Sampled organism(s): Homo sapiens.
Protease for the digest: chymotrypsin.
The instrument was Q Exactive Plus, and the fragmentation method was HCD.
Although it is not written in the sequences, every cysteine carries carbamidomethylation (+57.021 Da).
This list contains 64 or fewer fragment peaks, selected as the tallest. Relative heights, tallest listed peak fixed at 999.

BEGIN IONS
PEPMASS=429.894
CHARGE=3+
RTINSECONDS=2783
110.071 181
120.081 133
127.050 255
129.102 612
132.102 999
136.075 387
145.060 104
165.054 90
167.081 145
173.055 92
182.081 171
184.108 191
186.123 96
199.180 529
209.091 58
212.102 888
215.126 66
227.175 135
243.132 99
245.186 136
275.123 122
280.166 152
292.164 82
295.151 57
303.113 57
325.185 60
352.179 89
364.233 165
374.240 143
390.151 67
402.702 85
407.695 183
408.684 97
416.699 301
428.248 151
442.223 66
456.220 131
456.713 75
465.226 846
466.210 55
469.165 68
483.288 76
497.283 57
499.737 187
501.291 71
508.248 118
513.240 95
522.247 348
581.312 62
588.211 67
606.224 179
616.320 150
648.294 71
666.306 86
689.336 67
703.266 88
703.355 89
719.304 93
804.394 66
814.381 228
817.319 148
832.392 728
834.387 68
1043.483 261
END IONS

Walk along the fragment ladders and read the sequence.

For precursor m/z 429.894 and charge 3+: neutral mass 1286.660 Da.

Here is the b series, read from the N-terminus and starting from a proton (1.007):
b2 227.175: +226.168 = tentatively L/I + L/I
b3 364.233: +137.058 = H
b4 501.291: +137.058 = H
b5 616.320: +115.029 = D
b6 703.355: +87.035 = S
b7 832.392: +129.037 = E
b9 1043.483: +211.091 = a gap consistent with N + P
Beyond the last b ion, up to the whole peptide (MH+, less water): 226.17 = tentatively L/I + L/I

Result: <gap 226.168>HHDSE<gap 211.091><gap 226.17>, incomplete where a mass is shown.

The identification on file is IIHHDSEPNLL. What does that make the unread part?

II weighs 226.168, for the gap of 226.168.
PN weighs 211.096, for the gap of 211.091.
LL weighs 226.168, for the gap of 226.17.
The peptide's calculated mass is 1286.662 Da.

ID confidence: 99%
Annotated peaks: 110.07 H immonium; 132.10 y1; 184.11 internal PN-CO; 199.18 a2; 212.10 internal PN; 227.18 b2; 245.19 y2; 275.12 internal HH; 325.19 internal PNL; 352.18 b6^2; 364.23 b3; 390.15 internal HHD; 407.70 b7-H2O^2; 416.70 b7^2; 456.22 b8-H2O^2; 465.23 b8^2; 469.17 internal HDSE; 501.29 b4; 513.24 b9-H2O^2; 522.25 b9^2; 616.32 b5; 703.36 b6; 804.39 a7; 814.38 b7-H2O; 832.39 b7; 1043.48 b9